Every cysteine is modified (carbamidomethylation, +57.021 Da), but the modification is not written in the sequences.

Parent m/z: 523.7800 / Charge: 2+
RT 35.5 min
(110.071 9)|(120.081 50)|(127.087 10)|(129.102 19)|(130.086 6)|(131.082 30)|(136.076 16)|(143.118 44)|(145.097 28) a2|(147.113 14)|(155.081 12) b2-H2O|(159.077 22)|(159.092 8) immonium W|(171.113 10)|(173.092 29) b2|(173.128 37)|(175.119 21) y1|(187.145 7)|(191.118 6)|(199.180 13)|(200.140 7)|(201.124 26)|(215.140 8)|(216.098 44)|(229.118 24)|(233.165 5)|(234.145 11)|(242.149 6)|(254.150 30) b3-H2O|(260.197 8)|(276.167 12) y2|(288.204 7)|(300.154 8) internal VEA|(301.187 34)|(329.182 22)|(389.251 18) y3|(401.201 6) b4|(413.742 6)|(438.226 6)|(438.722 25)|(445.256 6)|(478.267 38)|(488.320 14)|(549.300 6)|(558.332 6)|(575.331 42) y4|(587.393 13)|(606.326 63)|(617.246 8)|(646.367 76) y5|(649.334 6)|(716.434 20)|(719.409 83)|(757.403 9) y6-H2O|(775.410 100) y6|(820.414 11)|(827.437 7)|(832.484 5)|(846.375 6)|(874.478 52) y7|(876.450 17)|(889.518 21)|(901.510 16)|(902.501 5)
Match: ATVEAWLTR - very likely
Mods: none; Calculated mass: 1045.5556 Da; Precursor mass error: -9.7 ppm; Share of listed intensity explained: 34%; Bond coverage: 7 of 8; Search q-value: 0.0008; Measured neutral mass: 1045.545 Da

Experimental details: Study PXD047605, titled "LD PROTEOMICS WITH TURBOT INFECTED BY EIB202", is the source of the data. Sample: Scophthalmus maximus. Conditions of this sample: material: liver lipid droplets; time: 48 hours post-injection; treatment: PBS injection (control). The peptides come from proteins digested with trypsin. Which instrument and fragmentation? Q Exactive HF and HCD.